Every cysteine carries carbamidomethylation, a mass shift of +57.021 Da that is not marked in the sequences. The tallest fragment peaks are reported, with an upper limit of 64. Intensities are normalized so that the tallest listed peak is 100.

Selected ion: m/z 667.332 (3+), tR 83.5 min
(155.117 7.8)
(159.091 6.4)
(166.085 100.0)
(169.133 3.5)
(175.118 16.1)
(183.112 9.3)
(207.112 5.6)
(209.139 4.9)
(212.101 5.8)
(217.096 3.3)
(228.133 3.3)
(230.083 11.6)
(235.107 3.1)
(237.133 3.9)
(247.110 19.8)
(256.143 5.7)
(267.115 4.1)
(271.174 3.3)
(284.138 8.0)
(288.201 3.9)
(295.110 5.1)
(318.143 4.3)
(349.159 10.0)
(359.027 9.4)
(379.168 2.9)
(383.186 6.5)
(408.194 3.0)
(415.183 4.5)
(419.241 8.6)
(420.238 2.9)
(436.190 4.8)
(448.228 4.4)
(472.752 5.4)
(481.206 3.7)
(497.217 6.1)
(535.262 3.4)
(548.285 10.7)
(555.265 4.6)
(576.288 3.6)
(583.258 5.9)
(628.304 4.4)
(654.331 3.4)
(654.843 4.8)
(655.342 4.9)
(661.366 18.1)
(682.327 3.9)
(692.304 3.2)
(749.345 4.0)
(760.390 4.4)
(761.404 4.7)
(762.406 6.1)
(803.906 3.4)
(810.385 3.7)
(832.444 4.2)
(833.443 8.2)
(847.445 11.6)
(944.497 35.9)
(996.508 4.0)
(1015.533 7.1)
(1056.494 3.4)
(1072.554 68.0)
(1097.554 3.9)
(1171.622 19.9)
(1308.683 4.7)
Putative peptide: VM[+15.9949]FSPNHVGAPWLEMIR (secure, 99%)
Elemental formula: C91H138N24O23S2; Backbone bonds with an ion: 14 of 16; Source protein: Plastocyanin-like domain-containing protein (NITMOv2_3660, A0A0K2GHG0); Residues: 686-702; Taxon: Nitrospira moscoviensis; Residues whose order the peaks leave open: V1-M2, P5-N6
Annotated peaks: 1072.554 is y9, 944.497 is y7, 1171.622 is y10, 247.110 is b2, 661.366 is y5, 175.118 is y1, 847.445 is y6, 548.285 is y4, 349.159 is int(PNH), 183.112 is b2-CH4SO, 419.241 is y3, 284.138 is int(PW), 1015.533 is y8, 159.091 is W immonium, 212.101 is int(PN), 256.143 is int(PW-CO), 207.112 is int(FS-CO), 472.752 is y7^2, 295.110 is int(M[+15.9949]F), 655.342 is y11^2 isotope, 209.139 is int(HV-CO), 436.190 is int(SPNH), 654.843 is y11^2, 1308.683 is y11, 415.183 is b7^2, 448.228 is int(PNHV), 628.304 is b6-CH4SO, 760.390 is y13^2, 267.115 is int(M[+15.9949]F-CO), 288.201 is y2, 237.133 is int(HV), 481.206 is b4, 576.288 is int(PNHVGA), 803.906 is y14^2, 1056.494 is b10, 271.174 is y2-NH3, 228.133 is int(VGA), 217.096 is int(FS-H2O), 692.304 is b6, 235.107 is int(FS), 408.194 is int(NHVG)

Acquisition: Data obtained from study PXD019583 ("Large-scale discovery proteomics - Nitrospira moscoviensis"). The biological material was derived from Nitrospira moscoviensis. For digestion, trypsin was used. Data were collected on Q Exactive.